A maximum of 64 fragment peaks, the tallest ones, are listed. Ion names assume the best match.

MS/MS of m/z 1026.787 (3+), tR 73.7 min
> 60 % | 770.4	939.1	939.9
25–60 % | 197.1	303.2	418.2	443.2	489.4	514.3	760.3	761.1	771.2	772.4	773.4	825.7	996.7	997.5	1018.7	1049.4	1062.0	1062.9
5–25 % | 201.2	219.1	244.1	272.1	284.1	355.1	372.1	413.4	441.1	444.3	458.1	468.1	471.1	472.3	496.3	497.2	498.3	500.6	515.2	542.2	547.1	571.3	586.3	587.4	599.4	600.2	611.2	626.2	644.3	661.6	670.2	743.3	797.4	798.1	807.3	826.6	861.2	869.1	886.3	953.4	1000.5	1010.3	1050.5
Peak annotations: 303.2 y2; 489.4 y4; 772.4 y6; 886.3 y7; 1049.4 y8; 825.7 y14 2+; 861.2 y15 2+; 939.1 y17 2+; 996.7 y18 2+; 1062.0 y19 2+; 219.1 b2; 547.1 b5; 760.3 b7; 272.1 b3-H2O; 644.3 b6-NH3; 743.3 b7-NH3; 418.2 y3 or b4; 773.4 y6 iso1; 1050.5 y8 iso1
Candidate: MSAQENVPVMN(deam)GVAGPDSEDYNPWADRK (more likely than not, 65%); MSAQENVPVMNGVAGPDSEDYN(deam)PWADRK (less likely, 25%)
The peaks do not settle the modification site.
Protein: BAR/IMD domain-containing adapter protein 2 (Baiap2, Q8BKX1)

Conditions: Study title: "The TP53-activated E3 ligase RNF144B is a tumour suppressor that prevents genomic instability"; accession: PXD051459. In terms of species, the sample is from Mus musculus. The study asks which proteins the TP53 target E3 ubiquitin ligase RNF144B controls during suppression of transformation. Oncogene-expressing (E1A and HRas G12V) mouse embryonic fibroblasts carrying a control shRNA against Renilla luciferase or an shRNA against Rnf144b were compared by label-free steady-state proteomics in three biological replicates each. Digestion protease: trypsin. Peptides were fragmented with HCD and the spectra were recorded on Orbitrap Eclipse. Fragment tolerance: 0.5 m/z.